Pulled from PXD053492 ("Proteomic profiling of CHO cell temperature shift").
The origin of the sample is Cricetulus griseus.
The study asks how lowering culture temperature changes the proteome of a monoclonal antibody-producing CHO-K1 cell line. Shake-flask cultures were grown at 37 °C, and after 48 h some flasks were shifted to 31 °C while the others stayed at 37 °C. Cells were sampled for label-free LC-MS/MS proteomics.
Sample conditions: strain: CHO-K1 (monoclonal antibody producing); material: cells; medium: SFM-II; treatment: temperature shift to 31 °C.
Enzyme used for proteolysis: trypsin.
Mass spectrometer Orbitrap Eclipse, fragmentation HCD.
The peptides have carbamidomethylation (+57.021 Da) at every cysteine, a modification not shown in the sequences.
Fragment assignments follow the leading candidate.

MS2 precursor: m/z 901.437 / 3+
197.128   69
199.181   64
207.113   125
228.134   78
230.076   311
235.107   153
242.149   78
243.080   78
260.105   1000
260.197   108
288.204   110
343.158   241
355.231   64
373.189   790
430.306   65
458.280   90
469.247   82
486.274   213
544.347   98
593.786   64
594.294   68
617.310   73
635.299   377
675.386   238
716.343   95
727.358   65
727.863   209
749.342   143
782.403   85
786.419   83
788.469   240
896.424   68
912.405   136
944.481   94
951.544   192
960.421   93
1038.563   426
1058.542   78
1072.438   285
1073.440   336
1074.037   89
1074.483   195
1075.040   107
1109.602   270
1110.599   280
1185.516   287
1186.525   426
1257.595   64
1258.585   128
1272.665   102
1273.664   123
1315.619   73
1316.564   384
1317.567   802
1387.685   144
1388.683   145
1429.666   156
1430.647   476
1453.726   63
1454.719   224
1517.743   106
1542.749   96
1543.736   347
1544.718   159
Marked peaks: 260.20 y2 +IK; 430.31 y4 +GI; 544.35 y5 +N; 675.39 y6 +M; 788.47 y7 +I; 951.54 y8 +Y; 1038.56 y9 +S; 1109.60 y10 +A; 1272.67 y11 +Y; 1387.69 y12 +D; 230.08 b2 +ND; 343.16 b3 +I; 786.42 b7; 944.48 b9 +GT; 1058.54 b10 +N; 593.79 b11++ +Q; 1315.62 b12 +E; 1430.65 b13 +D; 373.19 PAFG internal; 1110.60 y10 13C; 1273.66 y11 13C; 1388.68 y12 13C
Candidate sequences:
- NDIKPAFGTNQEDYASYIMNGIIK [almost certain, 99%]
Modifications: none; Molecular formula: C120H184N30O39S; Calculated mass: 2701.3058 Da; Share of listed intensity explained: 37%; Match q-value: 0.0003; Species: Cricetulus griseus; Neutral mass: 2701.289 Da; Order not fixed by the main ion series: N1-D2, K4-F7, G8-T9, G21-I22, I23-K24